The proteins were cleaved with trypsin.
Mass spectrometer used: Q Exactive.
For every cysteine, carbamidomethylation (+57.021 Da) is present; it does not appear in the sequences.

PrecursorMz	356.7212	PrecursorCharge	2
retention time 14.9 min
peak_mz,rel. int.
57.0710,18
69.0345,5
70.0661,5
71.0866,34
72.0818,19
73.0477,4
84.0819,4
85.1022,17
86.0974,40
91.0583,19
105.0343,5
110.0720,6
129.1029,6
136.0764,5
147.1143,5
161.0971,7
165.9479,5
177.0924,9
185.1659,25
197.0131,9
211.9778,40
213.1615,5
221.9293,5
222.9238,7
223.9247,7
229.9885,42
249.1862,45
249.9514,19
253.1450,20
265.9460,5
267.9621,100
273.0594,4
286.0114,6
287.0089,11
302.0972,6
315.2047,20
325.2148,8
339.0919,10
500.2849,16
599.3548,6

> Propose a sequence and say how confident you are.
1) LVGQPAK - 90%

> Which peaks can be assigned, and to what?
70.07 = imm P, 72.08 = imm V, 84.08 = imm K-17, 86.10 = imm L/I, 129.10 = y1-18, 147.11 = y1, 185.17 = a2, 213.16 = b2, 315.20 = y3, 500.28 = y5, 599.35 = y6

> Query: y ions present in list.
y1, y3, y5 and y6.

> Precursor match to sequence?
-0.1 ppm, based on a calculated m/z of 356.7212.

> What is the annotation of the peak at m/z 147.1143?
m/z 147.1143 is assigned as y1, that is, the last residue (K), charge 1+.

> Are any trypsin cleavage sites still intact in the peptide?
Zero missed sites.